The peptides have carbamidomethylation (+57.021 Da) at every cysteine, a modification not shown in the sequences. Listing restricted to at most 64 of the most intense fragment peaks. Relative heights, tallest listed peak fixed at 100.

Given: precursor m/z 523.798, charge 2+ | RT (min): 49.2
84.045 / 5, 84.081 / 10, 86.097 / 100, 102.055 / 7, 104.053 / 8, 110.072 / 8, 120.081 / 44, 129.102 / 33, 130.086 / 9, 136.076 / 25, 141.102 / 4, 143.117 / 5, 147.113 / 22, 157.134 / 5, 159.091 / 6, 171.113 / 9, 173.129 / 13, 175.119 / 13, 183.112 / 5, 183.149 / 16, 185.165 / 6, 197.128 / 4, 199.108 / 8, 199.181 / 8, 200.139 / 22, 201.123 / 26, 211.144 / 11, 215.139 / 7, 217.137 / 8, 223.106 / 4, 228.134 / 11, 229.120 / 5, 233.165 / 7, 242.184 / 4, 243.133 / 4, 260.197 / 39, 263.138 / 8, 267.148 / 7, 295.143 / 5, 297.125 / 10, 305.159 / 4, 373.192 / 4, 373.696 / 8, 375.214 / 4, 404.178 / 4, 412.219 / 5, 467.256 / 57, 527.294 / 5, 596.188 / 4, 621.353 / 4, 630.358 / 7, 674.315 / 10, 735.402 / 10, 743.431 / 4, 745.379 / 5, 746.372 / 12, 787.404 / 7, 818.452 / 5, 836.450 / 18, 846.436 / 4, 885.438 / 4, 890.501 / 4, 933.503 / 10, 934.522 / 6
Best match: LPTNVFDLK [0.99]
Formula: C49H79N11O14
Protein: Cytochrome P450 (PSYICH_LOCUS547, A0A9P0G5T6)
Organism: Psylliodes chrysocephalus
Order taken from the database: N4-D7
Ions assigned:
147.113: y1
260.197: y2
735.402: y6
836.450: y7
933.503: y8
467.256: y8^2
211.144: b2
787.404: b7
129.102: y1-18
130.086: y1-17
242.184: y2-18
183.149: a2
171.113: int(PT-28)
199.108: int(PT)
201.123: int(DL-28)
229.120: int(DL)
412.219: int(PTNV)
674.315: int(PTNVFD)
84.081: K-17 immonium
86.097: L/I immonium
120.081: F immonium

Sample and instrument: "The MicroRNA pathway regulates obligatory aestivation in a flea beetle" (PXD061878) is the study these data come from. The sample is from Psylliodes chrysocephalus. Conditions of this sample: material: whole body, adult females (pool of 4). Digested with trypsin. Mass spectrometer Q Exactive, fragmentation HCD.